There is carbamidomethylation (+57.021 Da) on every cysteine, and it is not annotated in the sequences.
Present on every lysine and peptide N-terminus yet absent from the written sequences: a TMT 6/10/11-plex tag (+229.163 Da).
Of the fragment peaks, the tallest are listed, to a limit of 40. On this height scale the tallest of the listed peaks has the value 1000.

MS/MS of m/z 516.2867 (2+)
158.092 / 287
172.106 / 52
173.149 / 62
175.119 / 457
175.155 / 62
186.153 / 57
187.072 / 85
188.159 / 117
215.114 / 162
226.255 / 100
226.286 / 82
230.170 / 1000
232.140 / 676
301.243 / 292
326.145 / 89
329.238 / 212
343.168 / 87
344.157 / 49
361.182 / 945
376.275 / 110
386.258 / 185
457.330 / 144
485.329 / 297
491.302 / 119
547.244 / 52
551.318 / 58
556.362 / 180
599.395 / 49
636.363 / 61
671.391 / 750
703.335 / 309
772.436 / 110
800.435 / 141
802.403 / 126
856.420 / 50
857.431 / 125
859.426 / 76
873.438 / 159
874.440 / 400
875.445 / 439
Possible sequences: {"VGVADEGR": 0.99}
PTMs: only the fixed ones
Monoisotopic mass: 1030.5610 Da
Precursor error: -2.1 ppm
Explained intensity: 73%
Bonds covered: 7 of 7
Species: Homo sapiens
Neutral mass: 1030.559 Da
Explained peaks:
158.092 / 287 y1-NH3
172.106 / 52 ?
173.149 / 62 ?
175.119 / 457 y1
175.155 / 62 ?
186.153 / 57 ?
187.072 / 85 internal AD
188.159 / 117 ?
215.114 / 162 y2-NH3
226.255 / 100 ?
226.286 / 82 ?
230.170 / 1000 cleaved tag
232.140 / 676 y2
301.243 / 292 a1
326.145 / 89 ?
329.238 / 212 b1
343.168 / 87 y3-H2O
344.157 / 49 y3-NH3
361.182 / 945 y3
376.275 / 110 ?
386.258 / 185 b2
457.330 / 144 a3
485.329 / 297 b3
491.302 / 119 ?
547.244 / 52 y5
551.318 / 58 ?
556.362 / 180 b4
599.395 / 49 ?
636.363 / 61 ?
671.391 / 750 b5
703.335 / 309 y7
772.436 / 110 a6
800.435 / 141 b6
802.403 / 126 ?
856.420 / 50 ?
857.431 / 125 ?
859.426 / 76 ?
873.438 / 159 ?
874.440 / 400 ?
875.445 / 439 ?

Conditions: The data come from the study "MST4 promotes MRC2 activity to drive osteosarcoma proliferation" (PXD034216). The sample was obtained from Homo sapiens. The sample: strain: SaOS-2; material: osteosarcoma cells; tmt mix: MST4 overexpression and empty vector control, three replicates each. Digestion protease: trypsin. The spectra come from Orbitrap Fusion, and fragmentation was by HCD.